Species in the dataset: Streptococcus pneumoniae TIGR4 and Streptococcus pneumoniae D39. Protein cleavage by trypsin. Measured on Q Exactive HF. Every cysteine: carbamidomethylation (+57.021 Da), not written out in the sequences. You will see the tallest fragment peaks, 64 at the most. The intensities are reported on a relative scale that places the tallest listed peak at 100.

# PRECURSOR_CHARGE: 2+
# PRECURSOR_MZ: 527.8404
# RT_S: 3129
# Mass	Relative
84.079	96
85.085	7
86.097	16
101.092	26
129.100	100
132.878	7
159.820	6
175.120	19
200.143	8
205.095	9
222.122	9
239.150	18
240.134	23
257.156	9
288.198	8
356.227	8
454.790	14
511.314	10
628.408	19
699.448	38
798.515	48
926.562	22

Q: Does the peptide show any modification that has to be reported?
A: Nope.

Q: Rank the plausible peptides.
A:
1. KQVAVLQIR [0.99]

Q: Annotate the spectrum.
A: 175.120 = y(1)+ | 288.198 = y(2)+ | 628.408 = y(5)+ | 699.448 = y(6)+ | 798.515 = y(7)+ | 926.562 = y(8)+ | 257.156 = b(2)+ | 356.227 = b(3)+ | 239.150 = b(2)-H2O+ | 240.134 = b(2)-NH3+ | 84.079 = immonium K-NH3 | 86.097 = immonium L/I

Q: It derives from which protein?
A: Asparagine--tRNA ligase (asnS, Q04JK7, Streptococcus pneumoniae), residues 135 to 143.